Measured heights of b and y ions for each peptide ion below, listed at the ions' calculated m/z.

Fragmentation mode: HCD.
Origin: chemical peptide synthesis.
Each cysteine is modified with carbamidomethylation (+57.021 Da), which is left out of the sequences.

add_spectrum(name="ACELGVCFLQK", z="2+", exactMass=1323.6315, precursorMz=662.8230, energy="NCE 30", mass=[147.113, 232.075, 275.171, 361.118, 388.255, 531.223, 535.324, 627.305, 695.354, 794.423, 851.444, 964.528, 1093.571], ab=[33, 67, 13, 60, 12, 5, 12, 10, 36, 19, 100, 46, 46], ann=["y1", "b2", "y2", "b3", "y3", "b5", "y4", "y10^2", "y5", "y6", "y7", "y8", "y9"])

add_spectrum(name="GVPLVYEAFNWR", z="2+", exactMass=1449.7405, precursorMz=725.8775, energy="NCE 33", mass=[157.097, 175.119, 254.150, 367.234, 466.302, 475.241, 622.310, 693.347, 822.389, 985.453, 1084.521, 1197.605, 1294.658], ab=[7, 28, 6, 11, 8, 6, 10, 27, 32, 100, 73, 24, 12], ann=["b2", "y1", "b3", "b4", "b5", "y3", "y4", "y5", "y6", "y7", "y8", "y9", "y10"])

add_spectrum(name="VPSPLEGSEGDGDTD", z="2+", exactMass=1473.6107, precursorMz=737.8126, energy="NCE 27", mass=[197.128, 235.092, 284.160, 494.297, 623.340, 680.361, 896.436, 1068.484, 1125.506, 1240.533], ab=[65, 27, 100, 34, 71, 27, 64, 86, 59, 66], ann=["b2", "y2", "b3", "b5", "b6", "b7", "b9", "b11", "b12", "b13"])

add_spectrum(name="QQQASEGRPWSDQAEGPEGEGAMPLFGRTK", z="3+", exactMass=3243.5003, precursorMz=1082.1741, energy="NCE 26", mass=[257.124, 385.183, 404.262, 409.748, 456.220, 461.283, 475.268, 539.297, 608.352, 632.329, 672.295, 685.808, 721.436, 745.377, 749.837, 773.888, 785.356, 818.488, 838.409, 849.877, 873.928, 878.388, 885.417, 937.957, 949.529, 991.435, 1020.566, 1038.986, 1084.467, 1112.978, 1148.497, 1168.549, 1180.552, 1206.630, 1214.017, 1263.651, 1287.114, 1319.085, 1351.635, 1370.608, 1489.747, 1494.699, 1546.768, 1569.704, 1698.747], ab=[23, 9, 3, 8, 8, 25, 6, 8, 16, 20, 5, 4, 6, 44, 7, 87, 6, 100, 18, 10, 8, 6, 16, 33, 23, 11, 6, 9, 11, 4, 13, 5, 20, 10, 10, 29, 13, 4, 5, 17, 14, 26, 22, 5, 12], ann=["b2", "b3", "y3", "y7^2", "b4", "y4", "y8^2", "y10^2", "y5", "y12^2", "b6", "b12^2", "y6", "y14^2", "b13^2", "y15^2", "b14^2", "y7", "y16^2", "b15^2", "y17^2", "b16^2", "b8", "y18^2", "y8", "b18^2", "y9", "y20^2", "b20^2", "b21^2", "b22^2", "b10", "y22^2", "y11", "b23^2", "y12", "y24^2", "b25^2", "y25^2", "b12", "y14", "y28^2", "y15", "b14", "b15"])

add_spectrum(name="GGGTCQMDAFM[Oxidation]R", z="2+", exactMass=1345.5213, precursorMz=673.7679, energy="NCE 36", mass=[115.050, 172.072, 175.119, 273.119, 322.154, 433.150, 469.223, 537.712, 540.260, 561.209, 655.287, 786.327, 914.386, 1074.417], ab=[14, 23, 49, 32, 27, 10, 35, 5, 71, 2, 83, 100, 52, 26], ann=["b2", "b3", "y1", "b4", "y2", "b5", "y3", "y8^2", "y4", "b6", "y5", "y6", "y7", "y8"])

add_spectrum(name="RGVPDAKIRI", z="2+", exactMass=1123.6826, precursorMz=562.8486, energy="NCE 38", mass=[132.102, 214.130, 288.203, 313.198, 362.709, 401.287, 406.753, 410.251, 419.251, 497.301, 525.278, 529.382, 596.315, 600.419, 715.446, 724.410, 812.499, 837.494, 911.567, 968.589], ab=[2, 4, 9, 9, 2, 3, 11, 9, 9, 26, 100, 3, 18, 73, 3, 21, 24, 9, 4, 14], ann=["y1", "b2", "y2", "b3", "b7^2", "y3", "y7^2", "b4", "b8^2", "b9^2", "b5", "y4", "b6", "y5", "y6", "b7", "y7", "b8", "y8", "y9"])

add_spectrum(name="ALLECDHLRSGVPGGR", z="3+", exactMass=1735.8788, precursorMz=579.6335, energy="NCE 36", mass=[175.119, 185.128, 298.213, 386.215, 393.222, 449.764, 518.294, 542.305, 575.807, 626.809, 629.337, 655.823, 720.344, 776.886, 833.428], ab=[13, 29, 3, 23, 2, 6, 91, 6, 15, 1, 12, 58, 85, 100, 6], ann=["y1", "b2", "b3", "y4", "y8^2", "y9^2", "y10^2", "y6", "y11^2", "b11^2", "y7", "y12^2", "y13^2", "y14^2", "y15^2"])

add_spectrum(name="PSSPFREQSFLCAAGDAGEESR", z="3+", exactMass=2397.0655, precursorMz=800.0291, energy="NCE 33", mass=[175.119, 185.092, 262.151, 272.124, 391.194, 465.227, 508.743, 577.258, 582.278, 638.820, 648.295, 763.322, 820.343, 891.380, 929.448, 962.417, 1016.480, 1063.982, 1107.498, 1112.484, 1122.448, 1163.548, 1235.532, 1276.632], ab=[21, 30, 25, 8, 8, 6, 12, 36, 16, 10, 85, 24, 100, 80, 9, 58, 26, 18, 16, 9, 52, 19, 12, 26], ann=["y1", "b2", "y2", "b3", "y3", "b8^2", "b9^2", "y5", "b10^2", "b11^2", "y6", "y7", "y8", "y9", "b8", "y10", "b9", "y19^2", "y20^2", "b21^2", "y11", "b10", "y12", "b11"])

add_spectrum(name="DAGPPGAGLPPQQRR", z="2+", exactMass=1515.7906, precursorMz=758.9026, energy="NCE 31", mass=[175.119, 187.071, 637.360, 665.871, 701.389, 736.362, 781.443, 1176.660], ab=[4, 3, 10, 4, 100, 3, 8, 2], ann=["y1", "b2", "y12^2", "y13^2", "y14^2", "b9", "y6", "y11"])

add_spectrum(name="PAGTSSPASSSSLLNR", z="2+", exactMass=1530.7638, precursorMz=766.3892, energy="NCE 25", mass=[169.097, 175.119, 226.119, 289.162, 327.166, 402.246, 414.198, 501.230, 515.330, 516.278, 559.794, 598.283, 602.362, 669.320, 682.344, 689.394, 717.863, 756.352, 776.426, 863.458, 934.495, 1031.548, 1118.580, 1130.532, 1205.612, 1306.660, 1363.681, 1434.718], ab=[22, 7, 20, 7, 27, 6, 13, 27, 3, 8, 3, 2, 3, 5, 14, 8, 8, 5, 12, 17, 7, 100, 29, 3, 24, 5, 17, 6], ann=["b2", "y1", "b3", "y2", "b4", "y3", "b5", "b6", "y4", "y10^2", "y11^2", "b7", "y5", "b8", "y14^2", "y6", "y15^2", "b9", "y7", "y8", "y9", "y10", "y11", "b13", "y12", "y13", "y14", "y15"])

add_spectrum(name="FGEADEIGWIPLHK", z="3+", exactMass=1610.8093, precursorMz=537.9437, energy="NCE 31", mass=[147.113, 205.097, 247.658, 284.172, 304.200, 334.140, 397.256, 405.177, 425.750, 482.292, 494.309, 520.204, 604.327, 607.393, 639.846, 649.246, 704.367, 732.878, 762.330, 793.472, 819.352, 850.493, 963.577, 1005.431], ab=[8, 15, 6, 21, 4, 8, 4, 2, 7, 4, 100, 8, 3, 26, 5, 17, 5, 15, 3, 13, 9, 41, 6, 4], ann=["y1", "b2", "y4^2", "y2", "y5^2", "b3", "y3", "b4", "y7^2", "y8^2", "y4", "b5", "y10^2", "y5", "y11^2", "b6", "y12^2", "y13^2", "b7", "y6", "b8", "y7", "y8", "b9"])

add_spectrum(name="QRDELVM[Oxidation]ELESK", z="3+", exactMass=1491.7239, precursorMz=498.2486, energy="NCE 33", mass=[147.113, 234.145, 265.122, 321.664, 363.187, 371.198, 376.678, 400.194, 444.716, 476.271, 529.237, 605.314, 642.321, 741.389, 752.349, 851.418], ab=[7, 27, 4, 3, 9, 1, 4, 5, 1, 15, 70, 20, 100, 26, 45, 7], ann=["y1", "y2", "b4^2", "b5^2", "y3", "b6^2", "y6^2", "b3", "b7^2", "y4", "b4", "y5", "b5", "b6", "y6", "y7"])